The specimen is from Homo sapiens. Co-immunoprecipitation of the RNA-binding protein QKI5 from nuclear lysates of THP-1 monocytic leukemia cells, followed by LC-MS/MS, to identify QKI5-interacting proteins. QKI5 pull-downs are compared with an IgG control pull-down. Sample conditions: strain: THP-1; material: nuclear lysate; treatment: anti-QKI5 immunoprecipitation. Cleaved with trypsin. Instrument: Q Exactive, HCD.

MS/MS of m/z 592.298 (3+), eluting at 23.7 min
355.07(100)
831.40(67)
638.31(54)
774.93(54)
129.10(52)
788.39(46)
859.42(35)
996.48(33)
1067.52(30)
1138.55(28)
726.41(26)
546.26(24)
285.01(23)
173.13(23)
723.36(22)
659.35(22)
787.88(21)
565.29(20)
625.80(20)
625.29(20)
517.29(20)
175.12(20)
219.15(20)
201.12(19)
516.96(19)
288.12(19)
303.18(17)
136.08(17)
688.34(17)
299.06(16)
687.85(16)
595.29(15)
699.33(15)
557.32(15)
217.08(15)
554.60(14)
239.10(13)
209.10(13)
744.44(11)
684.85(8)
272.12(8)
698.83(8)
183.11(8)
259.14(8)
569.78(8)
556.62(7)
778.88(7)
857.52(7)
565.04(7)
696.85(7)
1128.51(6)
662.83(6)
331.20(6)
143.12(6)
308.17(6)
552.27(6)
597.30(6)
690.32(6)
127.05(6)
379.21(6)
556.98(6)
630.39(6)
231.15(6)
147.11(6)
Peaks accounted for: y_16²⁺ 831.40, y_12²⁺ 638.31, y_7 788.39, y_8 859.42, y_9 996.48, y_10 1067.52, y_11 1138.55, y_5 546.26, a_2 173.13, y_14²⁺ 723.36, y_6 659.35, y_15²⁺ 787.88, y_1 175.12, b_2 201.12, SQ[Deamidated]A internal 288.12, y_3 303.18, y_13²⁺ isotope 688.34, y_13²⁺ 687.85, SQ[Deamidated] internal 217.08, y_16³⁺ 554.60, HA internal 209.10, b_2-H2O 183.11, y_11²⁺ 569.78, y_15-H2O²⁺ 778.88, AVH internal 308.17, AVHA internal 379.21
Suggested sequence: ISQ[Deamidated]AVHAAHAEINEAGR, 0.99
Elemental formula: C74H119N25O26; Monoisotopic mass: 1773.8758 Da; Backbone bonds with an ion: 14 of 16; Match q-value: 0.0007